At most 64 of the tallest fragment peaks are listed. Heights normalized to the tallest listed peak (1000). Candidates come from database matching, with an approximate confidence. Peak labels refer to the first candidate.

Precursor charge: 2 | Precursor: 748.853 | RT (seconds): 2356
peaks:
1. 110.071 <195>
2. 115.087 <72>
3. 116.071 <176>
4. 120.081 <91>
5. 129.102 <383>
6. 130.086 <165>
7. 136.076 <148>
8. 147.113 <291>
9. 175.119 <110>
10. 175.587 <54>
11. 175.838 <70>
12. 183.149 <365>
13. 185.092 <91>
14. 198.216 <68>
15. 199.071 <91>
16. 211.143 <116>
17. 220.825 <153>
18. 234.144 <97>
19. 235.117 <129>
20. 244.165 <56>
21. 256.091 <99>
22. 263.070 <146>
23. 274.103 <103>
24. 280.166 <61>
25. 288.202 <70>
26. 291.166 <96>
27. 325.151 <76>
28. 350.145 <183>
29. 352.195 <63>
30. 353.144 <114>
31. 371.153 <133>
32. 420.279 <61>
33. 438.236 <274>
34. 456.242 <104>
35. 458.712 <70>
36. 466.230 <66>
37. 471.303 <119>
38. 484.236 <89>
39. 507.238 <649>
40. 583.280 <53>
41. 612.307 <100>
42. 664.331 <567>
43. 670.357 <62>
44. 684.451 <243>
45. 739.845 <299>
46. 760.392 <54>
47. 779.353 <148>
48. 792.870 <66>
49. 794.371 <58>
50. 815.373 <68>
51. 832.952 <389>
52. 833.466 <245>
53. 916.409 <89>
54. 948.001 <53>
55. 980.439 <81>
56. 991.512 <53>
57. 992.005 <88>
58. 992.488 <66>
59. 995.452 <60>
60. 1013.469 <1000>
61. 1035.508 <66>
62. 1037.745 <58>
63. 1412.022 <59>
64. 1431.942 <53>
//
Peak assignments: 147.113 y1 +K; 234.144 y2 +S; 291.166 y3 +G; 438.236 y4 +F; 664.331 y6 +PE; 779.353 y7 +D; 916.409 y8 +H; 458.712 y8 2+; 1013.469 y9 +P; 507.238 y9 2+; 612.307 y11 2+ +PI; 274.103 b3 +EGS; 371.153 b4 +P; 484.236 b5 +I; 129.102 y1-H2O; 130.086 y1-NH3; 995.452 y9-H2O; 256.091 b3-H2O; 353.144 b4-H2O; 466.230 b5-H2O; 815.373 b8-H2O; 456.242 a5; 739.845 precursor-H2O 2+; 183.149 int. PI-CO; 185.092 int. SP; 211.143 int. PI; 235.117 int. PH; 350.145 int. PHD; 110.071 imm H; 120.081 imm F
Leading candidate: EGSPIPHDPEFGSK
Reliability: 0.99
Mods: none
Formula: C66H97N17O23
Precursor neutral mass: 1495.691 Da

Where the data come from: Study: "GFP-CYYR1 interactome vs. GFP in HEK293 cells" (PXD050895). Species: Homo sapiens. Sample conditions: strain: HEK293; material: cell lysate; extract: GFP-Trap affinity pull-down. Proteins were cut into peptides with trypsin. MS2 spectra: HCD, acquired on Q Exactive HF-X.